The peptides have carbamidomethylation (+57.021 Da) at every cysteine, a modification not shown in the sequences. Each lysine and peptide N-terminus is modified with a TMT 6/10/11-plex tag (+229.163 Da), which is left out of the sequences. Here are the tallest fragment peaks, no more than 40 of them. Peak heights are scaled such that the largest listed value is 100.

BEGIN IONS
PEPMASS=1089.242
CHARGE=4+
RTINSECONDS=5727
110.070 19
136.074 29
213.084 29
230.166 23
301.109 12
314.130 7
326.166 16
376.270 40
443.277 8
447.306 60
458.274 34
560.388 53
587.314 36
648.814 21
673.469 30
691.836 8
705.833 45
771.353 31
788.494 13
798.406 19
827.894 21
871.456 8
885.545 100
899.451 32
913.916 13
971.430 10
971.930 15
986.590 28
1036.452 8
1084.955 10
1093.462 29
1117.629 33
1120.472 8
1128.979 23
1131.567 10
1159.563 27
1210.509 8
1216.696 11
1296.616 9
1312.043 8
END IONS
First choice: IDEPNTPYHNMIGDDEDAYSDSEGNEVMTPDILAK (99%)
Calculated mass: 4352.9983 Da; Intensity explained: 98%; Backbone bonds with an ion: 23 of 34; Measured neutral mass: 4352.939 Da; Residues whose order the peaks leave open: I1-D2, P4-N5, P7-Y8, G13-D14, E16-D17, S20-E26
Peaks accounted for:
ion	m/z
y1	376.27
y2	447.31
y3	560.39
y4	673.47
y5	788.49
y6	885.55
y6++	443.28
y7	986.59
y8	1117.63
y9	1216.70
b2	458.27
b3	587.31
b5	798.41
b6	899.45
b8	1159.56
b9	1296.62
b9++	648.81
b10++	705.83
b11++	771.35
b12++	827.89
b14++	913.92
b15++	971.43
b17++	1093.46
b18++	1128.98
b19++	1210.51
b17-NH3++	1084.96
b18-NH3++	1120.47
a6	871.46
a8	1131.57
PD internal	213.08
EGN internal	301.11
TPD internal	314.13
PDI internal	326.17
H immonium	110.07
Y immonium	136.07
intact tag	230.17
b15++ isotope	971.93

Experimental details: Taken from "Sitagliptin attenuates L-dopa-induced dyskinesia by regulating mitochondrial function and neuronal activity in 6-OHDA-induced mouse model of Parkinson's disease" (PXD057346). The sample originates from Mus musculus. Conditions of this sample: run type: fraction series; material: striatum; mixed conditions: vehicle + L-dopa and sitagliptin + L-dopa; fraction: fraction 03. The protease used was trypsin. Recorded with HCD fragmentation (instrument: Orbitrap Exploris 240).